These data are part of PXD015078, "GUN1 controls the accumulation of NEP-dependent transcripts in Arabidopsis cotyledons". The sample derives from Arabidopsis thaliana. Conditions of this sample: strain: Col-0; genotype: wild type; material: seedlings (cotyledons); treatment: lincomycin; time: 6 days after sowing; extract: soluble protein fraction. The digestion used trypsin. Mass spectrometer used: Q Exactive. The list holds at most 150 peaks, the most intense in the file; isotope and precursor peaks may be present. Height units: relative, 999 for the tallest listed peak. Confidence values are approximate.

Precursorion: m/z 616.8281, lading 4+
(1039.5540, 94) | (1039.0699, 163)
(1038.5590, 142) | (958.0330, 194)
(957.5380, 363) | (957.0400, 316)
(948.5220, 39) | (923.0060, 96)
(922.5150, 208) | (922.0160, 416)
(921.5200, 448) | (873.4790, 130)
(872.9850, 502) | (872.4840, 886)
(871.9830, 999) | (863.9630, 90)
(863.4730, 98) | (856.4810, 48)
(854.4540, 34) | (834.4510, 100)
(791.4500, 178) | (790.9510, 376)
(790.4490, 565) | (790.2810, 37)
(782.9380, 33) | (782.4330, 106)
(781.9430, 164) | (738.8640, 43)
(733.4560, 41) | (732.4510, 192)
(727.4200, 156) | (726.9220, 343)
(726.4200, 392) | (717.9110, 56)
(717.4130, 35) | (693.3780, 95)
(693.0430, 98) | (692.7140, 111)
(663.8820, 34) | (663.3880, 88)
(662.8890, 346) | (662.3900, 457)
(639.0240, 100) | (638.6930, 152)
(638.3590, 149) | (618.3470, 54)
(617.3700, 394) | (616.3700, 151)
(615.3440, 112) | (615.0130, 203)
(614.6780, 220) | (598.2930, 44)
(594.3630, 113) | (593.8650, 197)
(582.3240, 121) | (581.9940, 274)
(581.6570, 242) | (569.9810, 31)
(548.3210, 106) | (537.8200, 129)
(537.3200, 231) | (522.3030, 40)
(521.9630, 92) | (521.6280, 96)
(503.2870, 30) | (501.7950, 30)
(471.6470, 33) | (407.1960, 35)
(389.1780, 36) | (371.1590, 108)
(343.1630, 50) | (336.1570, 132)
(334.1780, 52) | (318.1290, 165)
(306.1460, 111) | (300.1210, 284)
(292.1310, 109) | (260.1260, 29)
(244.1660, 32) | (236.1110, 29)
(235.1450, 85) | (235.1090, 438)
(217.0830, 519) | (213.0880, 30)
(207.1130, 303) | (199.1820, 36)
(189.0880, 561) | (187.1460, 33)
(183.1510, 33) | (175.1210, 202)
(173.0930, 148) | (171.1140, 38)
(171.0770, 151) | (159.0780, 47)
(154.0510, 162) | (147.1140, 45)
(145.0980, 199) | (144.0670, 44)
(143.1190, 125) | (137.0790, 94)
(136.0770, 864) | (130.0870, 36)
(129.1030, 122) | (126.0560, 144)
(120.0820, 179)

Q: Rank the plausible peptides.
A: SETAYAVYQQHLANRPITVFR, almost certain, 99%

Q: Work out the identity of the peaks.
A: {"175.1210": "y1 +R", "732.4510": "y6", "501.7950": "y8²⁺ +NR", "537.3200": "y9²⁺ +A", "593.8650": "y10²⁺ +L", "662.3900": "y11²⁺ +H", "726.4200": "y12²⁺ +Q", "790.4490": "y13²⁺ +Q", "871.9830": "y14²⁺ +Y", "581.6570": "y14³⁺", "921.5200": "y15²⁺ +V", "614.6780": "y15³⁺", "957.0400": "y16²⁺ +A", "638.3590": "y16³⁺", "1038.5590": "y17²⁺ +Y", "692.7140": "y17³⁺", "217.0830": "b2 +SE", "318.1290": "b3 +T", "717.4130": "y12-H2O²⁺", "717.9110": "y12-NH3²⁺", "781.9430": "y13-NH3²⁺", "863.4730": "y14-NH3²⁺", "948.5220": "y16-NH3²⁺", "300.1210": "b3-H2O", "371.1590": "b4-H2O", "189.0880": "a2", "143.1190": "internal-AV-CO", "145.0980": "internal-TA-CO", "171.1140": "internal-AV", "173.0930": "internal-TA", "207.1130": "internal-AY-CO", "235.1090": "internal-AY", "292.1310": "internal-YQ", "306.1460": "internal-AYA", "334.1780": "internal-YAV", "336.1570": "internal-TAY", "407.1960": "internal-TAYA", "120.0820": "imm. F", "136.0770": "imm. Y", "137.0790": "imm. Y+i", "236.1110": "internal-AY+i", "537.8200": "y9²⁺+i", "581.9940": "y14³⁺+i", "582.3240": "y14³⁺+2i", "594.3630": "y10²⁺+i", "615.0130": "y15³⁺+i", "615.3440": "y15³⁺+2i", "638.6930": "y16³⁺+i", "639.0240": "y16³⁺+2i", "662.8890": "y11²⁺+i", "663.3880": "y11²⁺+2i", "693.0430": "y17³⁺+i", "693.3780": "y17³⁺+2i", "726.9220": "y12²⁺+i", "727.4200": "y12²⁺+2i", "733.4560": "y6+i", "790.9510": "y13²⁺+i", "791.4500": "y13²⁺+2i", "872.4840": "y14²⁺+i", "872.9850": "y14²⁺+2i", "873.4790": "y14²⁺+3i", "922.0160": "y15²⁺+i", "922.5150": "y15²⁺+2i", "957.5380": "y16²⁺+i", "958.0330": "y16²⁺+2i", "1039.0699": "y17²⁺+i"}

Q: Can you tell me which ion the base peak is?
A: The m/z 871.9830 peak is y14²⁺, meaning the last 14 residues (YQQHLANRPITVFR), charge 2+.

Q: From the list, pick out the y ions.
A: y1, y6, y8, y9, y10, y11, y12, y13, y14, y15, y16 and y17.